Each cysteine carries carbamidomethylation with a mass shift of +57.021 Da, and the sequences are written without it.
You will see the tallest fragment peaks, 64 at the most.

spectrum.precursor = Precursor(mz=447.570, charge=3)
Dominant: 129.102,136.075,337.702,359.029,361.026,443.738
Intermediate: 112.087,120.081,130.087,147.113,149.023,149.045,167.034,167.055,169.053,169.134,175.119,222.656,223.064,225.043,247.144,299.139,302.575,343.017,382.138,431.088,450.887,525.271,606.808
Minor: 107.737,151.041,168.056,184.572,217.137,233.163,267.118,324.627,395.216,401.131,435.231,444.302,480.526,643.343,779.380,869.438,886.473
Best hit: KYYPDTEIRR
Confidence in the match: 0.99
Other contenders: none
Calculated mass: 1339.6884 Da
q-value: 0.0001
Protein match: NAD-dependent epimerase/dehydratase domain-containing protein (ASPBRDRAFT_39549, A0A1L9US23)
Organism: Aspergillus brasiliensis
Measured neutral mass: 1339.688 Da
Fragment assignments: {"443.738": "y7++", "337.702": "y5++", "136.075": "Y immonium", "606.808": "y9++", "525.271": "y8++", "175.119": "y1+", "112.087": "R-NH3 immonium", "222.656": "y3++", "869.438": "y7-NH3+", "435.231": "y7-NH3++", "886.473": "y7+", "444.302": "y3+", "395.216": "y6++"}

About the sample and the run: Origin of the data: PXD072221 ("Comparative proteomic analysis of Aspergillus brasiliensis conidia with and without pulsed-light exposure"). The sample analysed here came from Aspergillus brasiliensis CBS 101740. Conditions of this sample: strain: CBS 101740; material: conidia; treatment: pulsed light; dose: 1.24 J/cm2. Proteins were proteolysed with trypsin. Spectra were acquired on Q Exactive HF.